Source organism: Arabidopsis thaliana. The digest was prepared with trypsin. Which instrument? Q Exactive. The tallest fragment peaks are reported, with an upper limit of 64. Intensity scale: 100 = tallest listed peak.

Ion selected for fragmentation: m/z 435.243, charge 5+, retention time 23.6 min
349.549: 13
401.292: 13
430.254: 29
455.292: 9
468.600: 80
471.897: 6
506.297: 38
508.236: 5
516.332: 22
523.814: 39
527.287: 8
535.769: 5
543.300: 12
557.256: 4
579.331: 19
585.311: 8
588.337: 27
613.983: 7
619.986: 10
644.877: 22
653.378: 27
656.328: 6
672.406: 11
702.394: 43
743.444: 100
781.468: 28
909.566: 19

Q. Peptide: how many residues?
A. Number of residues: 18.

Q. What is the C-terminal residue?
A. Residue: arginine (R).

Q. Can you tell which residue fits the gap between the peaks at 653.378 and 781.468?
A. The gap is 128.090, which matches lysine (K), residue mass 128.095.

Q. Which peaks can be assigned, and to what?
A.
y8+++: 349.549
y3: 401.292
y10+++: 430.254
y7++: 455.292
y11+++: 468.600
y12+++: 506.297
y8++: 523.814
b5: 527.287
y9-H2O++: 579.331
y9++: 588.337
y10++: 644.877
y5: 653.378
b6: 656.328
y11++: 702.394
y6: 781.468
y7: 909.566

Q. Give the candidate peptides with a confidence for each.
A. VVVDNELDLEHKKHDLLR, 0.99

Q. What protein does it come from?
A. Probable plastid-lipid-associated protein 10, chloroplastic (PAP10, Q8W4F1), residues 52 to 69 (shared; other genes: 1).

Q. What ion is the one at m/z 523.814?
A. m/z: 523.814 | Ion: y8++ | Description: the last 8 residues (HKKHDLLR), charge 2+

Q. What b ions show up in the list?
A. b5 and b6.

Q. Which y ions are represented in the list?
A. y3, y5, y6, y7, y8, y9, y10, y11 and y12.